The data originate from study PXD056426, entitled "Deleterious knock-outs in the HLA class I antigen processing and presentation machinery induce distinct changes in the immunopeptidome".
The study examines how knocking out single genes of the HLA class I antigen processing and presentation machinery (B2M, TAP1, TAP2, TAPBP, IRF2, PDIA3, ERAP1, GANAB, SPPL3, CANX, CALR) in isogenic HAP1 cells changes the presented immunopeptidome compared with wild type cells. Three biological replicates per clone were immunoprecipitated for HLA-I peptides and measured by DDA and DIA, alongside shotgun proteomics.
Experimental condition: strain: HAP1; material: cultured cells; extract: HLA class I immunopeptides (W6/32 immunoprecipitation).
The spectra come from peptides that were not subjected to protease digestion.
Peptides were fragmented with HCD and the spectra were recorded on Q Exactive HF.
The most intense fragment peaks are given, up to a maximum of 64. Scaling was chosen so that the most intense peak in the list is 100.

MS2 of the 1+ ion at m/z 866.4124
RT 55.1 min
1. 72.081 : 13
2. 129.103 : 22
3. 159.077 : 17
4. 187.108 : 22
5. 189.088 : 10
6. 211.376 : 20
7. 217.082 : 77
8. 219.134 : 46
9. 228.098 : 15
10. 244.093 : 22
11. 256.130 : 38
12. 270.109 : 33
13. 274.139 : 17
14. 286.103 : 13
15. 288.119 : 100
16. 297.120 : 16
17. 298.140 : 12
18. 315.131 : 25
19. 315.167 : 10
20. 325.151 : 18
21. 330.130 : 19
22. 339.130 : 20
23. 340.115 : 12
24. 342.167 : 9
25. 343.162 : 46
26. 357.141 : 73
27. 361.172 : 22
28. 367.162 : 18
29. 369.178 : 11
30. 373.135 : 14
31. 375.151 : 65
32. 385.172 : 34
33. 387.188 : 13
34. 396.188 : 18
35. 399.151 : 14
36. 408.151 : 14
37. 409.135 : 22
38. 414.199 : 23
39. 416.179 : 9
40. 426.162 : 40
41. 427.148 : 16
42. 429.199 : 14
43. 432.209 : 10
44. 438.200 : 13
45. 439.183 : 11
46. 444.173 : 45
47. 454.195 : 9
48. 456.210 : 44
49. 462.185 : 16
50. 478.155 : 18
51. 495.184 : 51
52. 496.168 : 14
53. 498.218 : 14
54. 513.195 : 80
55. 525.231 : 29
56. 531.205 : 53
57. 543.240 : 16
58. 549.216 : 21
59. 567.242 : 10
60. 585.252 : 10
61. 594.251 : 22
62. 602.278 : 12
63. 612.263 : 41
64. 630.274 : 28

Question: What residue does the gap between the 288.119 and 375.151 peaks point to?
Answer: The distance between the peaks is 87.032, which fits the residue mass of serine (S), 87.032.

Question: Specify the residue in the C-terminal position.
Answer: L/I = leucine or isoleucine.

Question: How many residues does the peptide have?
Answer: Its length is 9 residues.

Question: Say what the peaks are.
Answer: 72.081 (immonium V), 189.088 (a2), 217.082 (b2), 219.134 (y2), 256.130 (internal-SSV-H2O), 274.139 (internal-SSV), 288.119 (b3), 357.141 (b4-H2O), 361.172 (internal-SSSV), 375.151 (b4), 444.173 (b5-H2O), 462.185 (b5), 531.205 (b6-H2O), 549.216 (b6), 630.274 (b7-H2O)

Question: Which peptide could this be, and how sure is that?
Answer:
1) SEASSSVSI (99%)

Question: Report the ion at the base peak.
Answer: Peak m/z 288.119 -> b3: the first 3 residues (SEA), charge 1+.

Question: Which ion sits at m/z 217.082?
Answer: That peak, m/z 217.082, is b2: the first 2 residues (SE), charge 1+.

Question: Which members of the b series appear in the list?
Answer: b2, b3, b4, b5 and b6.

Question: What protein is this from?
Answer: Lamin-B1 (LMNB1, P20700), residues 424 to 432.